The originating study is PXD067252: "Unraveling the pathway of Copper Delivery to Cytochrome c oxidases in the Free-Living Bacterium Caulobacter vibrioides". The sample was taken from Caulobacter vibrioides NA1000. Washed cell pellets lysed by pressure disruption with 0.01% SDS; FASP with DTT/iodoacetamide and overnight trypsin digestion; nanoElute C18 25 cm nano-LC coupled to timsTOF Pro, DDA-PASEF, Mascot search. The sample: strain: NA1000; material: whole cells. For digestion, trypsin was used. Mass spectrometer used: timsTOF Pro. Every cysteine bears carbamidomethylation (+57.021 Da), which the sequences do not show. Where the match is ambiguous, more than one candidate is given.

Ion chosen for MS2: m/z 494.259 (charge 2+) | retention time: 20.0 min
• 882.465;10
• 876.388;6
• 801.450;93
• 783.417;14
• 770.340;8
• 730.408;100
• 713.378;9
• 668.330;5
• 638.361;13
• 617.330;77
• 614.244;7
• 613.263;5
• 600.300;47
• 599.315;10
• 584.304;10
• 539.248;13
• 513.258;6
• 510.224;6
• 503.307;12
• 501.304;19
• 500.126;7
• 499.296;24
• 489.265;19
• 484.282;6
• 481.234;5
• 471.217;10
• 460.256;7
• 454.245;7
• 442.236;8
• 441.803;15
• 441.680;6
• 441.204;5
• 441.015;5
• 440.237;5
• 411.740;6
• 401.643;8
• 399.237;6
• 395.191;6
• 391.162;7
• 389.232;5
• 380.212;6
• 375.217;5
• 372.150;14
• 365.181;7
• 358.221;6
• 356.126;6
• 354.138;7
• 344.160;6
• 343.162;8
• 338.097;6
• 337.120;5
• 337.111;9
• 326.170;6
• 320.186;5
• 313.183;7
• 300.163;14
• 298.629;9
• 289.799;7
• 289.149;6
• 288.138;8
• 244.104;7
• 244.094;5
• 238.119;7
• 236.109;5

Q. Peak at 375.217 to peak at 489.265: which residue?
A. The distance between the peaks is 114.048, which fits the residue mass of asparagine (N), 114.043.

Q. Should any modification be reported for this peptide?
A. No.

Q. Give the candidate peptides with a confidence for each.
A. DAALQNEVK - 0.99

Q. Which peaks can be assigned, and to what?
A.
375.217 y3
489.265 y4
617.330 y5
730.408 y6
801.450 y7
599.315 y5-H2O
600.300 y5-NH3
300.163 y5-H2O(2+)
713.378 y6-NH3
481.234 b5-H2O
244.094 internal-NE
343.162 internal-NEV
354.138 internal-QNE-H2O
372.150 internal-QNE
471.217 internal-QNEV